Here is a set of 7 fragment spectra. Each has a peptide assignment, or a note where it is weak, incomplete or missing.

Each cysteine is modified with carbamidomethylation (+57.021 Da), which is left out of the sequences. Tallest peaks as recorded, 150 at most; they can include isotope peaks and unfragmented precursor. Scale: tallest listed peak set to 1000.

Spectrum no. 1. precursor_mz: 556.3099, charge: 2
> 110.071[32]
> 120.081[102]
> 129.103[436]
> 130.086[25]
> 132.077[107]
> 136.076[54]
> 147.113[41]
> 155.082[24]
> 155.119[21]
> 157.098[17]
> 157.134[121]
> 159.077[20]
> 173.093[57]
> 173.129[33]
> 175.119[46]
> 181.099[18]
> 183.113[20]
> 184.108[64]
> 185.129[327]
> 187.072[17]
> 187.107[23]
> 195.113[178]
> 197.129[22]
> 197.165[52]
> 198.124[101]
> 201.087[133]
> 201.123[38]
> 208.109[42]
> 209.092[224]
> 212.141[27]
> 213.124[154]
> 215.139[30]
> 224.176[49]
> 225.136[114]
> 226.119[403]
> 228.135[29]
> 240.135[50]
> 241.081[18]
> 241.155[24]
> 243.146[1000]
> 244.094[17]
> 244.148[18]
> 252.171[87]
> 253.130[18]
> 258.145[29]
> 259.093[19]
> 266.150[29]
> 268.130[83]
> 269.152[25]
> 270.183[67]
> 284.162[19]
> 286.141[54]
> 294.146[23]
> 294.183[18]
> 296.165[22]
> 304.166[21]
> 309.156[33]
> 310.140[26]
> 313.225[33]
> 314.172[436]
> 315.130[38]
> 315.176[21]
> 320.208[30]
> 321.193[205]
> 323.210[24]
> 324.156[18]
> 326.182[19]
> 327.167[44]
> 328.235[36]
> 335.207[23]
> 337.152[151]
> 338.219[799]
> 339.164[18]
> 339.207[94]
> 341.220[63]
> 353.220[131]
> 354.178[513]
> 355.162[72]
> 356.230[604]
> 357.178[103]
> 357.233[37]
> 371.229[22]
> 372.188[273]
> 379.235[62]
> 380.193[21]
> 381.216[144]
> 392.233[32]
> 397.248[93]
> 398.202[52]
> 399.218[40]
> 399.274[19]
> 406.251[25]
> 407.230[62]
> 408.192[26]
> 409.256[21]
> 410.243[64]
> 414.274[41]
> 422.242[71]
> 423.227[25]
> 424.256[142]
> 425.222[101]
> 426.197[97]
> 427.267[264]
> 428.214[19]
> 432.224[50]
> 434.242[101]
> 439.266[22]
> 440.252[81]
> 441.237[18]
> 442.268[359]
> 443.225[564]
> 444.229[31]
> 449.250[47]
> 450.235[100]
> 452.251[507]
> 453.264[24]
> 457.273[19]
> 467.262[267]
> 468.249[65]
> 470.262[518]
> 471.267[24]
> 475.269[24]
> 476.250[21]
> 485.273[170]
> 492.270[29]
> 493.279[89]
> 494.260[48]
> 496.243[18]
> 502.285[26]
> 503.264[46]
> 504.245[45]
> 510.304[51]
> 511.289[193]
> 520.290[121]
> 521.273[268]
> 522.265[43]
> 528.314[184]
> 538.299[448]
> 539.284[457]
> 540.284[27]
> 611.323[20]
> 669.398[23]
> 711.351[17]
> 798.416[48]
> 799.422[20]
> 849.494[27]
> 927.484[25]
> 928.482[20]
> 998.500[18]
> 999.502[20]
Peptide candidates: unknown

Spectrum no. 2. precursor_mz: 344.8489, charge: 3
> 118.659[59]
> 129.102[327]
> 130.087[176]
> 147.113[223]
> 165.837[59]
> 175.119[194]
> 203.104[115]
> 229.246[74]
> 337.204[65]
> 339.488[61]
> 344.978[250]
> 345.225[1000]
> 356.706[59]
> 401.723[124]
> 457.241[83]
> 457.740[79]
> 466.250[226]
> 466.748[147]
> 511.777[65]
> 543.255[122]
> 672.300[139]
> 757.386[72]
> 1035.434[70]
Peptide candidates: unknown

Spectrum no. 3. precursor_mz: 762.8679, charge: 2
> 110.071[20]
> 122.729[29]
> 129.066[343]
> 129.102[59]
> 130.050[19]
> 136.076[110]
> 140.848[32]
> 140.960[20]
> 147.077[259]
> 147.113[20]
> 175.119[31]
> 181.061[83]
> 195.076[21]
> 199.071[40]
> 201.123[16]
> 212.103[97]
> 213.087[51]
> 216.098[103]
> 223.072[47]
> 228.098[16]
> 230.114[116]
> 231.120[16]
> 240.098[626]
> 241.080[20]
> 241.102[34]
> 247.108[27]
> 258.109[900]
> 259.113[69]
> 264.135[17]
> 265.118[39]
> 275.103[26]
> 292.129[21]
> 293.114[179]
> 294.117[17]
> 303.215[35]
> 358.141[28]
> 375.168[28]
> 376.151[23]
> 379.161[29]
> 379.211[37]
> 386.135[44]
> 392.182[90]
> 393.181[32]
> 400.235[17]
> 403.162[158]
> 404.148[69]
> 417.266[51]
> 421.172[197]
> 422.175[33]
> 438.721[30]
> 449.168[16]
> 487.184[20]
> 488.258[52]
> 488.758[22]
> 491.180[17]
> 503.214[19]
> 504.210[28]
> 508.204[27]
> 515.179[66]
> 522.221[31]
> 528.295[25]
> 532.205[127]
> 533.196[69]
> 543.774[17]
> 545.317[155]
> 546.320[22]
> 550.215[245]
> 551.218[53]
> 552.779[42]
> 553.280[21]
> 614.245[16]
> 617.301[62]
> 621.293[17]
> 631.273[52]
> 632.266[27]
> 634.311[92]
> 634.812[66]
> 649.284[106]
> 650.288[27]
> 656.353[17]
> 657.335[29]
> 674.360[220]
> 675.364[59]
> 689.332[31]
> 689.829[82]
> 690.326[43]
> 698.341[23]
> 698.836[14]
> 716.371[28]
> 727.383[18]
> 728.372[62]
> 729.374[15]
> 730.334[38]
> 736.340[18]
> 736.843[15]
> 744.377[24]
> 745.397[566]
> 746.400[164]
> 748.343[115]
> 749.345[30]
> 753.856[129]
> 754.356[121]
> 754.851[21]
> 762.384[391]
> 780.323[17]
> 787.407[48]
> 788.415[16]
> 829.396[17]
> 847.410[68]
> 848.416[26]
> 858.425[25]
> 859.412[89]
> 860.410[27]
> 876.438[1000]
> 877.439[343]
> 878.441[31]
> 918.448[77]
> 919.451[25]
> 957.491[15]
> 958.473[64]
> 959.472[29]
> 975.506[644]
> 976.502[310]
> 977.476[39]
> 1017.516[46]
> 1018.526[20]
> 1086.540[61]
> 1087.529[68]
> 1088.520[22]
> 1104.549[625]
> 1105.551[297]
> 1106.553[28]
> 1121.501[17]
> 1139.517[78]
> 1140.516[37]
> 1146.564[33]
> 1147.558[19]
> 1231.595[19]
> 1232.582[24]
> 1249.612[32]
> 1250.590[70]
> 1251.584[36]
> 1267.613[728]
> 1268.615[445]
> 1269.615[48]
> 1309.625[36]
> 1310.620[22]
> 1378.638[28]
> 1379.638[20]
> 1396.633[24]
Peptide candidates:
  EQYEAMAEKNRR [good, 90%]
Formula: C62H101N21O22S; Theoretical neutral mass: 1523.7151 Da; Mass error: +4.0 ppm; Organism: Homo sapiens; Residues the ladder does not order: A5-R11
Assigned peaks: 175.119 (y1) | 975.506 (y8) | 488.258 (y8^2+) | 1104.549 (y9) | 552.779 (y9^2+) | 1267.613 (y10) | 634.311 (y10^2+) | 698.341 (y11^2+) | 258.109 (b2) | 421.172 (b3) | 550.215 (b4) | 957.491 (y8-H2O) | 958.473 (y8-NH3) | 1086.540 (y9-H2O) | 1087.529 (y9-NH3) | 543.774 (y9-H2O^2+) | 1249.612 (y10-H2O) | 1250.590 (y10-NH3) | 1378.638 (y11-NH3) | 689.332 (y11-H2O^2+) | 689.829 (y11-NH3^2+) | 240.098 (b2-H2O) | 241.080 (b2-NH3) | 403.162 (b3-H2O) | 404.148 (b3-NH3) | 532.205 (b4-H2O) | 533.196 (b4-NH3) | 230.114 (a2) | 393.181 (a3) | 753.856 (prec-H2O^2+) | 264.135 (internal-QY-CO) | 265.118 (internal-YE-CO) | 275.103 (internal-YE-H2O) | 292.129 (internal-QY) | 293.114 (internal-YE) | 136.076 (imm. Y) | 231.120 (a2 isotope) | 241.102 (b2-H2O isotope) | 259.113 (b2 isotope) | 294.117 (internal-YE isotope) | 422.175 (b3 isotope) | 488.758 (y8^2+ isotope) | 551.218 (b4 isotope) | 553.280 (y9^2+ isotope) | 634.812 (y10^2+ isotope) | 690.326 (y11-NH3^2+ isotope) | 754.356 (prec-H2O^2+ isotope) | 754.851 (prec-H2O^2+ 2nd isotope) | 959.472 (y8-NH3 isotope) | 976.502 (y8 isotope) | 1105.551 (y9 isotope) | 1106.553 (y9 2nd isotope) | 1251.584 (y10-NH3 isotope) | 1268.615 (y10 isotope) | 1269.615 (y10 2nd isotope) | 1379.638 (y11-NH3 isotope)

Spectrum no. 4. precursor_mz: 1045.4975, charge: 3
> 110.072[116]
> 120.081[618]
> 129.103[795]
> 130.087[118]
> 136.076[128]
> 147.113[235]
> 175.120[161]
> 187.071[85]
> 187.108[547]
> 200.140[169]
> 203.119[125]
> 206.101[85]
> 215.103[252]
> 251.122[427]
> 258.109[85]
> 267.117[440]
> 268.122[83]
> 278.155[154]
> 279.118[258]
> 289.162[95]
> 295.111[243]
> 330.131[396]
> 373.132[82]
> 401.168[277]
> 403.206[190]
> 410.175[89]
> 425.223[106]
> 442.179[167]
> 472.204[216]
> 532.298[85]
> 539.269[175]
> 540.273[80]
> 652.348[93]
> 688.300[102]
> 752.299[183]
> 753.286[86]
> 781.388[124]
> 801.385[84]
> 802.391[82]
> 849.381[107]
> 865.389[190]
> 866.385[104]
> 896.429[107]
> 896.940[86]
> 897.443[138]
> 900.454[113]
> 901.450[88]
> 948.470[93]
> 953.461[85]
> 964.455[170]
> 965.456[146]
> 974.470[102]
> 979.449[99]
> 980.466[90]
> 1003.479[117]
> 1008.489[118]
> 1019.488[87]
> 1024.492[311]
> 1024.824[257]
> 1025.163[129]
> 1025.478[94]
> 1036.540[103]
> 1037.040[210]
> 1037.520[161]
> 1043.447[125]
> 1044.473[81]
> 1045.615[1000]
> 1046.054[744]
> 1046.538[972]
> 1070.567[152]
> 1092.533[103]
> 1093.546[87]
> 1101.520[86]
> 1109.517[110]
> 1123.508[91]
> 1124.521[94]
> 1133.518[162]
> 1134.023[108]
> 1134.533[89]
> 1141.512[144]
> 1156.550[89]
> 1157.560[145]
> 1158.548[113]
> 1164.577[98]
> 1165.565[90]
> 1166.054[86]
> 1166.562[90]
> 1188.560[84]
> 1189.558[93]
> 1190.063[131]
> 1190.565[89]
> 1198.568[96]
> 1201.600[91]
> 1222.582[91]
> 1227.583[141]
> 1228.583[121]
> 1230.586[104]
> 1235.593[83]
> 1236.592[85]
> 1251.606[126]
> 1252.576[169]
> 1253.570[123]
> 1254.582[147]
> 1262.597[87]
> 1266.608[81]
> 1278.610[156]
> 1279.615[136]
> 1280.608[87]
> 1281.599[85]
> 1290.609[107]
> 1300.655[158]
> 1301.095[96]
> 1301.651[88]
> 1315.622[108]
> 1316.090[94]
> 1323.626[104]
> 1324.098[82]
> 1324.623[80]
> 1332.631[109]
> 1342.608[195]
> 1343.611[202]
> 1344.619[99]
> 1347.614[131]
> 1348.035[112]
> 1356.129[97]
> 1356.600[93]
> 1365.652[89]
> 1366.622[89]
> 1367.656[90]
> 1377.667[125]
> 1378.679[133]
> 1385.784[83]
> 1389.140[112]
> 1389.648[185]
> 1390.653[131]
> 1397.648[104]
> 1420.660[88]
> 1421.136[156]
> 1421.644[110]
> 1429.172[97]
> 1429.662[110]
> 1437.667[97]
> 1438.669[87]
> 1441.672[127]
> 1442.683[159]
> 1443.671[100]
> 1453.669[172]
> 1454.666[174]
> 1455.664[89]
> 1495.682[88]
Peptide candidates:
  DVDAAYM(+15.99)NKVELEAKVDALM(+15.99)DEINFMK [firm, 99%]
Formula: C135H216N32O47S3; Theoretical neutral mass: 3133.4658 Da; Mass error: +1.6 ppm; Organism: Homo sapiens; Residues the ladder does not order: D1-V2, Y6-V10, E13-K15
Assigned peaks: 147.113 (y1) | 278.155 (y2) | 425.223 (y3) | 539.269 (y4) | 652.348 (y5) | 781.388 (y6) | 896.429 (y7) | 1043.447 (y8) | 1156.550 (y9) | 1227.583 (y10) | 1342.608 (y11) | 1441.672 (y12) | 1367.656 (y23^2+) | 215.103 (b2) | 330.131 (b3) | 401.168 (b4) | 472.204 (b5) | 1123.508 (b10) | 1252.576 (b11) | 1365.652 (b12) | 1429.172 (b25^2+) | 129.103 (y1-H2O) | 130.087 (y1-NH3) | 1278.610 (y11-CH4SO) | 1377.667 (y12-CH4SO) | 1323.626 (y22-NH3^2+) | 1188.560 (b11-CH4SO) | 1347.614 (b12-H2O) | 1037.520 (b19-H2O^2+) | 1420.660 (b25-NH3^2+) | 187.108 (a2) | 258.109 (internal-DAA) | 120.081 (imm. F) | 136.076 (imm. Y) | 540.273 (y4 isotope) | 1124.521 (b10 isotope) | 1189.558 (b11-CH4SO isotope) | 1190.565 (b11-CH4SO 2nd isotope) | 1228.583 (y10 isotope) | 1253.570 (b11 isotope) | 1254.582 (b11 2nd isotope) | 1279.615 (y11-CH4SO isotope) | 1280.608 (y11-CH4SO 2nd isotope) | 1343.611 (y11 isotope) | 1344.619 (y11 2nd isotope) | 1378.679 (y12-CH4SO isotope) | 1429.662 (b25^2+ isotope) | 1442.683 (y12 isotope)

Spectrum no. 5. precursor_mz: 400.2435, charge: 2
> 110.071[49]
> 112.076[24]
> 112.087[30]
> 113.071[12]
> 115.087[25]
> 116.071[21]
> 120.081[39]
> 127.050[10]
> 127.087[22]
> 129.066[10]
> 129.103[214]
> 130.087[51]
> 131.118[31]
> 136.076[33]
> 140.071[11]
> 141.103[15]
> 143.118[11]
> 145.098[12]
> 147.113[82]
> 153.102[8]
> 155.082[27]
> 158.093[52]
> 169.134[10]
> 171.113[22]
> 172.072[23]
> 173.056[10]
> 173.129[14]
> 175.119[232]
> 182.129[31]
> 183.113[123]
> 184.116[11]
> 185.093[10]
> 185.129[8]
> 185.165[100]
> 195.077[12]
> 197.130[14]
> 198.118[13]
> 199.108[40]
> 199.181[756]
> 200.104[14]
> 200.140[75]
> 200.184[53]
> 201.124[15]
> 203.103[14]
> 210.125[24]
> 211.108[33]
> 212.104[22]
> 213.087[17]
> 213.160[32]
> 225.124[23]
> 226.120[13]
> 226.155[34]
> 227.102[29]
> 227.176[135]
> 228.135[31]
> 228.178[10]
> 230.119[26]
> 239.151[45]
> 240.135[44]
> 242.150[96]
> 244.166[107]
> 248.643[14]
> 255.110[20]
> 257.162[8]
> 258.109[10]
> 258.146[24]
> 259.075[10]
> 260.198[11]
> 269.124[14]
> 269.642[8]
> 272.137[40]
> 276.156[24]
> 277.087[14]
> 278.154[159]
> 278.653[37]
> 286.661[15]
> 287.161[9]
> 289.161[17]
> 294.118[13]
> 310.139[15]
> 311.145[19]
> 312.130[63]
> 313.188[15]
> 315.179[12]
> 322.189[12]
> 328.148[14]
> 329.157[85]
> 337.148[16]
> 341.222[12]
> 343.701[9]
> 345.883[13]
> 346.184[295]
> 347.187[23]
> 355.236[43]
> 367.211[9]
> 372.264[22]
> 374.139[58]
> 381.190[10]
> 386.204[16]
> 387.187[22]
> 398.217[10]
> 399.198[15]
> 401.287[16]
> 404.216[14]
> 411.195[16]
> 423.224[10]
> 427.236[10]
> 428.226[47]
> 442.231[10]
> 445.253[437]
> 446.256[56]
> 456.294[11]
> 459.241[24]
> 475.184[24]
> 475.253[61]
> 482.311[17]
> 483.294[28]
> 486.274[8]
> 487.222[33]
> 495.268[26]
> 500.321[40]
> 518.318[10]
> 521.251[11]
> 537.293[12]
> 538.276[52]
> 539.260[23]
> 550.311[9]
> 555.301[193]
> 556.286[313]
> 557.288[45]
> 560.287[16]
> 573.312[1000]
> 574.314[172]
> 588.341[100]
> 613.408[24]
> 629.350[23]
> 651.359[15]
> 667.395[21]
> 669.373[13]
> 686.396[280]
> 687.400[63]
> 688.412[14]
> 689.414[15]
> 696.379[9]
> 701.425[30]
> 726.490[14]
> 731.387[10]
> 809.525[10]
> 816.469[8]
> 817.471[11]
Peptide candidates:
  IIQVGNR [tentative, 45%]
  ILQVGNR [tentative, 45%]
Leucine and isoleucine cannot be told apart here.
Assigned peaks, taking the likeliest candidate: 175.119 (y1) | 289.161 (y2) | 346.184 (y3) | 445.253 (y4) | 573.312 (y5) | 686.396 (y6) | 343.701 (y6^2+) | 227.176 (b2) | 355.236 (b3) | 158.093 (y1-NH3) | 272.137 (y2-NH3) | 329.157 (y3-NH3) | 428.226 (y4-NH3) | 556.286 (y5-NH3) | 669.373 (y6-NH3) | 199.181 (a2) | 172.072 (internal-GN) | 200.140 (internal-QV-CO) | 228.135 (internal-QV) | 242.150 (internal-IQ) | 399.198 (internal-QVGN) | 112.087 (imm. R-NH3) | 200.184 (a2 isotope) | 228.178 (b2 isotope) | 347.187 (y3 isotope) | 446.256 (y4 isotope) | 557.288 (y5-NH3 isotope) | 574.314 (y5 isotope) | 687.400 (y6 isotope)

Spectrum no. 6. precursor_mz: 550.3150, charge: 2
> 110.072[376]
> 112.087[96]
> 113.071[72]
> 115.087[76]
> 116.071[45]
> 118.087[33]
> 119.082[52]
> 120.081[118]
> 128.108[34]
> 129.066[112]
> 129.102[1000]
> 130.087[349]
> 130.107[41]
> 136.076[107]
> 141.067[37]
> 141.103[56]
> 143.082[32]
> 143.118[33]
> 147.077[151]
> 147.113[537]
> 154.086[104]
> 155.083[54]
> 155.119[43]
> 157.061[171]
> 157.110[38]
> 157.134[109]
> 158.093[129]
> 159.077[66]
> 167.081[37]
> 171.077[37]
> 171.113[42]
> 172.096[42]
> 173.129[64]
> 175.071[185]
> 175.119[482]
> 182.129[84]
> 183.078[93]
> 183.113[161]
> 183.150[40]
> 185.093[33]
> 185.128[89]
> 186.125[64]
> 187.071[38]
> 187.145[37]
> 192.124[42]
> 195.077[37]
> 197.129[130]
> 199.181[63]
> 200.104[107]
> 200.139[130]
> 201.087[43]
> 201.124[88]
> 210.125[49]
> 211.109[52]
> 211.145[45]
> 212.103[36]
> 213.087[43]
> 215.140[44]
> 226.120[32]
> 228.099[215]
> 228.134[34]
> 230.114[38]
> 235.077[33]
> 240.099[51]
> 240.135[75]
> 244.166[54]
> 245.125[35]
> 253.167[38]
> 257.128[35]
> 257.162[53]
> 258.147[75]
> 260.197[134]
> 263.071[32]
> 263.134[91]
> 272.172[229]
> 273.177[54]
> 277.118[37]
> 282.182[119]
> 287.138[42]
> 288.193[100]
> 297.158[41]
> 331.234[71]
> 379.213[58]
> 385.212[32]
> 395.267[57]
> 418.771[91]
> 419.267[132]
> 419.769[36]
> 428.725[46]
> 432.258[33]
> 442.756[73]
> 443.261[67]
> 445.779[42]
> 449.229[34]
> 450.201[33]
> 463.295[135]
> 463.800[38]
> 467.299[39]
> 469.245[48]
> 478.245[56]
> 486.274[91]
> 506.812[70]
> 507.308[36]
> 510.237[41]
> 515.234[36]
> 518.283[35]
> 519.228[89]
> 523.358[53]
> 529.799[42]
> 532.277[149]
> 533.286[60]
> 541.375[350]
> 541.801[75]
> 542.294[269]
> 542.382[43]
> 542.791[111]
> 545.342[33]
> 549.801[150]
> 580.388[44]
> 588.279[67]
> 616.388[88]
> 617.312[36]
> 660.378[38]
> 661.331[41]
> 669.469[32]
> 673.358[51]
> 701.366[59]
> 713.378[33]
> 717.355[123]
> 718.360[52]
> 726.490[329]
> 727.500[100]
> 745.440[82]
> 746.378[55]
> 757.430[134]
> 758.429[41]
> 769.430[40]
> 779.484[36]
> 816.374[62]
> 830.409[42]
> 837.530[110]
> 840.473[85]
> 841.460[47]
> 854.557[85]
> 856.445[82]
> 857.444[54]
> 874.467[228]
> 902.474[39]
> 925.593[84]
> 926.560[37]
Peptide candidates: no confident match

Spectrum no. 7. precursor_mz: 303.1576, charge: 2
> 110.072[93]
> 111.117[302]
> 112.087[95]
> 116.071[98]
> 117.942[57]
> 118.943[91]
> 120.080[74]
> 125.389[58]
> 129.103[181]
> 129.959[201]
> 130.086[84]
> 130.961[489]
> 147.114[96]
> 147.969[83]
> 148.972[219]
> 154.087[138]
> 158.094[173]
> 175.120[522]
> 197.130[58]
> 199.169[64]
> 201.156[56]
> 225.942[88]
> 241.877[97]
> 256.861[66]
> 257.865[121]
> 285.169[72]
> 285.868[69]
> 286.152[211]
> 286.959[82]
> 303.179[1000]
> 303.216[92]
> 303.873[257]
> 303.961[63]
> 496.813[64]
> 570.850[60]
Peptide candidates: no peptide assigned

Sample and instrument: The sample under study is from Homo sapiens. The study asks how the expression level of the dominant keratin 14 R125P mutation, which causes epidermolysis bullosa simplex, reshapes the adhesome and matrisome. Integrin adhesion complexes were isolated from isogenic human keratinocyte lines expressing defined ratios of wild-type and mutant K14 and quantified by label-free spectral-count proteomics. Sample details: material: integrin adhesion complexes from keratinocytes; time: 72 h culture; extract: DTBP-crosslinked integrin adhesion complex isolation, in-gel trypsin digestion. The proteins were cleaved with trypsin. These spectra were measured on Q Exactive HF.